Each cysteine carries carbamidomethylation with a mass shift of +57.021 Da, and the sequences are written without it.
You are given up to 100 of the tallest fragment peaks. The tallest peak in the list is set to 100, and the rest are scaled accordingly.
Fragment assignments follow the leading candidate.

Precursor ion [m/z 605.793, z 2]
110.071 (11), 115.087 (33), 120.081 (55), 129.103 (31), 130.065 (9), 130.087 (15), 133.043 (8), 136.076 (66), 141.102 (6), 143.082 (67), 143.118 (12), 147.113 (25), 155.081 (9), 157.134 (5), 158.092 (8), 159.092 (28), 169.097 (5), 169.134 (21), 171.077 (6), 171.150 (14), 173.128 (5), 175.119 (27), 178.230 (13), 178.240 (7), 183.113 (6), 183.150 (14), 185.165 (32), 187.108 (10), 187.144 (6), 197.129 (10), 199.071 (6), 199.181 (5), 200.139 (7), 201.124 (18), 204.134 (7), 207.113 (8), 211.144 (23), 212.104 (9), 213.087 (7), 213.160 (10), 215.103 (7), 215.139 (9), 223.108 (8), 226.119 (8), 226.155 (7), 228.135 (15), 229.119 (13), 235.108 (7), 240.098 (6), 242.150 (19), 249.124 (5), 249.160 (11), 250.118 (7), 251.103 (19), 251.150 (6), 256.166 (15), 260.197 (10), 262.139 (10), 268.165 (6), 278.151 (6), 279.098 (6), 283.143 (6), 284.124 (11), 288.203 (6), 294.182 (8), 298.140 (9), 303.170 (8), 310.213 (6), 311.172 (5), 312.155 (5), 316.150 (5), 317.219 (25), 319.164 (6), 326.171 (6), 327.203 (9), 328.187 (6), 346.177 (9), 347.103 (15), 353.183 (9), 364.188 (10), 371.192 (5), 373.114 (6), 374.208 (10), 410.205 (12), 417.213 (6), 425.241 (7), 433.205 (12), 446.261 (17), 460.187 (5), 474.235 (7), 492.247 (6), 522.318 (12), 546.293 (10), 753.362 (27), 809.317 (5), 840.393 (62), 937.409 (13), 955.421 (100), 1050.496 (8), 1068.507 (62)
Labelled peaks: 147.113: y1 +K, 260.197: y2 +L, 317.219: y3 +G, 446.261: y4 +E, 753.362: y6 +FC, 840.393: y7 +S, 955.421: y8 +D, 1068.507: y9 +L, 143.082: b1 +(+43.01)-V, 256.166: b2 +L, 371.192: b3 +D, 129.103: y1-H2O, 130.087: y1-NH3, 937.409: y8-H2O, 1050.496: y9-H2O, 353.183: b3-H2O, 115.087: a1, 298.140: int LDS-H2O, 316.150: int LDS, 347.103: int CEG, 460.187: int CEGL, 120.081: Imm-F, 133.043: Imm-C(cam)
Peptide: (+43.01)-VLDSFCEGLK, probability 0.80

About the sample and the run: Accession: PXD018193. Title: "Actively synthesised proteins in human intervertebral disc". Sampled organism(s): Homo sapiens. Sample details: material: nucleus pulposus; treatment: ex vivo explant culture with heavy arginine and lysine in hypoxia (1% oxygen); time: 7 days; medium: arginine- and lysine-free alpha-MEM with 10% dialysed FBS, Arg6 and Lys4. The enzyme used for digestion was trypsin. The mass spectrometer used was Orbitrap Fusion Lumos, with HCD as the fragmentation method.